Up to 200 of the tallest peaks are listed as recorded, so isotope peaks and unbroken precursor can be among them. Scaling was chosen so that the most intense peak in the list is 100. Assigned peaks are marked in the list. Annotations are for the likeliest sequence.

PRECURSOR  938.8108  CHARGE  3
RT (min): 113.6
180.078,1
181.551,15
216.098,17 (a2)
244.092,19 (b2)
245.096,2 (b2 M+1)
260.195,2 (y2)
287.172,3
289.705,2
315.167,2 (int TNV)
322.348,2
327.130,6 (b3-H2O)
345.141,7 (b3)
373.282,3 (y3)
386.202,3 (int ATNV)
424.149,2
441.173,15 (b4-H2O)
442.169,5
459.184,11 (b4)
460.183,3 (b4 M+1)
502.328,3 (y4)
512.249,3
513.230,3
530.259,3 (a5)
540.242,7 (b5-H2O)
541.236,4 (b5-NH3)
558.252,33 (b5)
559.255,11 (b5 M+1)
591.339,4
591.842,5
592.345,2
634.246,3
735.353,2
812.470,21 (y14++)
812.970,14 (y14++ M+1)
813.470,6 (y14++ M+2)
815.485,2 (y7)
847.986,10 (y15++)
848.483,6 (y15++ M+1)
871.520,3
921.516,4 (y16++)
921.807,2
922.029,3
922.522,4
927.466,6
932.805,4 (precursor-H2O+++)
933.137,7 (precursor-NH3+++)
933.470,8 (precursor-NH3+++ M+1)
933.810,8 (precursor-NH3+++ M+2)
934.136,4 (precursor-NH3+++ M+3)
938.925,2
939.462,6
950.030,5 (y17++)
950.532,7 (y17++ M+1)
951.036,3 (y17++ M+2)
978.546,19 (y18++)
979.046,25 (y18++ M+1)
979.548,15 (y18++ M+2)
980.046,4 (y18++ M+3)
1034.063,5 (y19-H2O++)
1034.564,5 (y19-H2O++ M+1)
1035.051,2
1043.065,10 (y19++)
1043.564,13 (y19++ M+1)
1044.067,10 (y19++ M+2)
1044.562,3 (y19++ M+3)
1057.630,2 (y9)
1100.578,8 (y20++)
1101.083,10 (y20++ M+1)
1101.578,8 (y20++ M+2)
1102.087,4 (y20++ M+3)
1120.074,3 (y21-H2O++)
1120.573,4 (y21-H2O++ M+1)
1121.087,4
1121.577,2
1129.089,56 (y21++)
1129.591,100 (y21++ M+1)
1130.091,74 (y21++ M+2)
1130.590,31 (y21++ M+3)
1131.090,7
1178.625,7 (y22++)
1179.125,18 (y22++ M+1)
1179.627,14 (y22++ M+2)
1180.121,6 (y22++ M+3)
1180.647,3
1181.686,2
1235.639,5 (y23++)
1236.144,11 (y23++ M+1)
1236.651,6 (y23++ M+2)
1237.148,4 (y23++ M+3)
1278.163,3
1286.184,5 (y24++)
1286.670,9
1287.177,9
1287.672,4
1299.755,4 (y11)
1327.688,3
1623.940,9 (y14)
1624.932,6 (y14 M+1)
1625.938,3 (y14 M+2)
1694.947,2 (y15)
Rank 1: (+57.02)-DATNVGDEGGFAPNILENKEALELLK
Match confidence: low, 60%
Alternative assignments: D(+57.02)ATNVGDEGGFAPNILENKEALELLK, very low, 10%
Measured neutral mass: 2813.411 Da

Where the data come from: The sample was prepared from Mus musculus. Immortalized mouse bone-marrow-derived macrophages were stimulated with hexa-acylated Kdo2-lipid A or tetra-acylated lipid IVa extracellularly, by transfection, or by Pam3CSK4 priming followed by transfection (non-canonical inflammasome stimulation), and profiled by label-free proteomics. These runs are a pilot comparing acyloxyacyl hydrolase (AOAH) knockout and wild-type macrophages under double stimulation with Kdo2-lipid A. Urea lysis, TCEP reduction, iodoacetamide alkylation, overnight trypsin digestion, C18 ZipTip desalting; nano-LC C18 50 cm column, 190 min gradient, Orbitrap Fusion Eclipse, positive mode, data-dependent HCD, label-free. The digestion used trypsin. Fragmentation type: HCD.